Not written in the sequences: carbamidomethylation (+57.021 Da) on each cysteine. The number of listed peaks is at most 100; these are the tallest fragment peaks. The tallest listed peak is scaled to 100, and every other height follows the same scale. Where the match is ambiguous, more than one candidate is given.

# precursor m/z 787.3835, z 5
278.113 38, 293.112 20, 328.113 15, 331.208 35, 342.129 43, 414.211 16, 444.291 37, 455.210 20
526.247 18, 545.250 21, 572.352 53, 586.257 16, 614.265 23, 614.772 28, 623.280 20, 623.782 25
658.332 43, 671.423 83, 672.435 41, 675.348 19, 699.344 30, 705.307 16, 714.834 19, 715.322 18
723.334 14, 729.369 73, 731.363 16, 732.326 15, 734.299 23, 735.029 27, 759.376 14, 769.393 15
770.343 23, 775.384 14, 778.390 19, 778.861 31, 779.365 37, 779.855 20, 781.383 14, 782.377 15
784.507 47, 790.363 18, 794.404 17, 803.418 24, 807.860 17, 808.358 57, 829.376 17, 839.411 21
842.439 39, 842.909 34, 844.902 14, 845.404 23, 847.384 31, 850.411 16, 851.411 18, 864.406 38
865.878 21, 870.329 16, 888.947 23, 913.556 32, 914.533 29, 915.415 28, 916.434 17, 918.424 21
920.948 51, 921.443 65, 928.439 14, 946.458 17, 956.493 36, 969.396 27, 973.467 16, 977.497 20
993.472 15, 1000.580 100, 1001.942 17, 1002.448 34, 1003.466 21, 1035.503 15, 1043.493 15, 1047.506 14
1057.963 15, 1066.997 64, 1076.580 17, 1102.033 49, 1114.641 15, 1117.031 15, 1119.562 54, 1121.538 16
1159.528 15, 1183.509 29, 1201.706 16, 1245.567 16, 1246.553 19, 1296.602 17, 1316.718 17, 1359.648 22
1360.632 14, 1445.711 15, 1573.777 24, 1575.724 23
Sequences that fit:
1. LHYGDLTDSTNLM[+15.9949]HIIYEVQPDEIYNLGAMSHVK (prob. 0.90)
Calculated monoisotopic mass: 3931.8761 Da
Matched intensity: 26%
Bond coverage: 14 of 33
Neutral mass: 3931.881 Da
Fragment assignments:
m/z 342.13: int(PDE)
m/z 414.21: b(3)+
m/z 455.21: int(PDEI)
m/z 586.26: b(5)+
m/z 699.34: b(6)+
m/z 729.37: y(7)+
m/z 782.38: b(7)-H2O+
m/z 807.86: b(14)++
m/z 842.91: y(15)-NH3++
m/z 851.41: y(15)++
m/z 864.41: b(15)++
m/z 915.42: b(8)+
m/z 920.95: b(16)++
m/z 921.44: b(16)++ isotope
m/z 956.49: y(9)+
m/z 993.47: b(17)-H2O++
m/z 1002.45: b(9)+
m/z 1067.00: b(18)++
m/z 1119.56: y(10)+
m/z 1573.78: y(14)+
Probable co-eluting peptide: CRDILQQEDSLSEIVQLVGR, 3+, precursor 786.74. Ions: y(3)+ 331.21, y(4)+ 444.29, b(4)+ 545.25, y(5)+ 572.35, b(5)+ 658.33, y(9)+ 1000.58, b(8)+ 1043.49

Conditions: Biological source: Ectocarpus siliculosus. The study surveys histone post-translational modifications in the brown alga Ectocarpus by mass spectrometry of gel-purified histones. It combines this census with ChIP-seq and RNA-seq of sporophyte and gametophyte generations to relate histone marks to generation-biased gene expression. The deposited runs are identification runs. Sample conditions: strain: Ec32; material: histones from isolated nuclei; extract: acid-extracted histones, SDS-PAGE gel band, protease digest. Protease for the digest: trypsin. Tandem mass spectra were obtained on Q Exactive HF-X by means of HCD fragmentation.